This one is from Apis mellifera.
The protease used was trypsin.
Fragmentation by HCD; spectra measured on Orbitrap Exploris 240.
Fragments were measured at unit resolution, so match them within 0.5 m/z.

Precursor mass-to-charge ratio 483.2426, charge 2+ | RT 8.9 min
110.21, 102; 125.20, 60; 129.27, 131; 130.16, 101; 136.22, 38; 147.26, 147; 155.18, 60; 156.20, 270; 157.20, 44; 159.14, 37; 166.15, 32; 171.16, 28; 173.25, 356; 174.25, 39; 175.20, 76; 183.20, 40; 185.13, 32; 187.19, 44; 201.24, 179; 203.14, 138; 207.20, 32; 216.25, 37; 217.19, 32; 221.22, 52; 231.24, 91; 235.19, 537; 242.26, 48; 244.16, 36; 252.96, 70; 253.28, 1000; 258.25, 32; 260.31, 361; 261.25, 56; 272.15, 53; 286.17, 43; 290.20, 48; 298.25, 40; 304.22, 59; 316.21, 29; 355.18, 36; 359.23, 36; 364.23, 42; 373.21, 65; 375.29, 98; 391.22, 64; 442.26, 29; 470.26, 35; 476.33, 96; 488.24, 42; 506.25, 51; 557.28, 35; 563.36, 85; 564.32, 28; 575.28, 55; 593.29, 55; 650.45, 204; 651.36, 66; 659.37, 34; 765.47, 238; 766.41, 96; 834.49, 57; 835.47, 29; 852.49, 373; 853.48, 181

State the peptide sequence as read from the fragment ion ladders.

At charge 2+, a precursor m/z of 483.2426 gives a neutral mass of 964.471 Da.

The y ions, taken from the C-terminus, build up from water plus a proton (19.018):
y1 147.26: +128.24 = K/Q
y2 260.31: +113.05 = L/I
y3 375.29: +114.98 = D
y4 476.33: +101.04 = T
y5 563.36: +87.03 = S
y6 650.45: +87.09 = S
y7 765.47: +115.02 = D
y8 852.49: +87.02 = S
Remaining mass between the last y ion and MH+: 112.99 = L/I

b series read N-terminus first; origin at a proton (1.007):
b2 201.24: +200.23 = a gap (could be A + E, or C + P, or L/I + S, or T + V, in either order)
b3 316.21: +114.97 = D

So the match is LSDSSTDLK, and its mass works out to 964.471 Da. The mass differences alone cannot distinguish L from I or K from Q.

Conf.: 99%
Ions assigned: y1 = 147.26; y2 = 260.31; y3 = 375.29; y4 = 476.33; y5 = 563.36; y6 = 650.45; y7 = 765.47; y8 = 852.49; b2 = 201.24; b3 = 316.21; y1-H2O = 129.27; y2-H2O = 242.26; y8-H2O = 834.49; b2-H2O = 183.20; b3-H2O = 298.25; a2 = 173.25; y5 13C = 564.32; y6 13C = 651.36; y7 13C = 766.41; y8 13C = 853.48